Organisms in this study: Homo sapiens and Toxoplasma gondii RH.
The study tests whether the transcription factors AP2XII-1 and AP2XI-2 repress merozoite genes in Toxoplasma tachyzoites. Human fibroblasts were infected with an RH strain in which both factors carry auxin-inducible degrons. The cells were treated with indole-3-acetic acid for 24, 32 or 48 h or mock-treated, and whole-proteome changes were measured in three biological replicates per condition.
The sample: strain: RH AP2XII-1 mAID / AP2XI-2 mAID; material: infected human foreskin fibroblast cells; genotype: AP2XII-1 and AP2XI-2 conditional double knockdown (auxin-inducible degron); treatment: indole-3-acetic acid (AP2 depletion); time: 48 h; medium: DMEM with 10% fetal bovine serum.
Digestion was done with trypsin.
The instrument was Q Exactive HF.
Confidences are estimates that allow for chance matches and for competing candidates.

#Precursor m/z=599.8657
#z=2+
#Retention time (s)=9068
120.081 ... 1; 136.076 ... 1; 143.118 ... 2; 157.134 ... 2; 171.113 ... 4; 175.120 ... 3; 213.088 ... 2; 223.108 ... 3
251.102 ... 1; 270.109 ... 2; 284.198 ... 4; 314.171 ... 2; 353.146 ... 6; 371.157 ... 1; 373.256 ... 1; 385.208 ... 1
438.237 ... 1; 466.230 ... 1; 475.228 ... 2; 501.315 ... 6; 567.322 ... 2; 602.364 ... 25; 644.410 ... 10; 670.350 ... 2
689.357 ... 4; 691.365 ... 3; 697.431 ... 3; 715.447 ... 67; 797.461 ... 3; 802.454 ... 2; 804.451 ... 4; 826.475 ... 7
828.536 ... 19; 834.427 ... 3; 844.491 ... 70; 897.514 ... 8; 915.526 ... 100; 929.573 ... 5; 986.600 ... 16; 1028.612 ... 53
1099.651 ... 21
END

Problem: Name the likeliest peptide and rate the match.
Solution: VALAELTQVVR
Assignment confidence: 99%

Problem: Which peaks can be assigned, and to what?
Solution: 143.118 a2; 171.113 b2; 175.120 y1; 284.198 b3; 314.171 internal LAE; 373.256 y3; 385.208 internal ALAE; 501.315 y4; 602.364 y5; 697.431 y6-H2O; 715.447 y6; 826.475 b8; 844.491 y7; 897.514 y8-H2O; 915.526 y8; 1028.612 y9; 1099.651 y10

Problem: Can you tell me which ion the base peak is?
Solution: At m/z 915.526: y8, corresponding to the last 8 residues (AELTQVVR), charge 1+.

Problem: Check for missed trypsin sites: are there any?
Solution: Zero.

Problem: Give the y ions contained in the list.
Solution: y1, y3, y4, y5, y6, y7, y8, y9 and y10.

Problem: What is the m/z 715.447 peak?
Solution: The signal at m/z 715.447 is annotated y6: the last 6 residues (LTQVVR), charge 1+.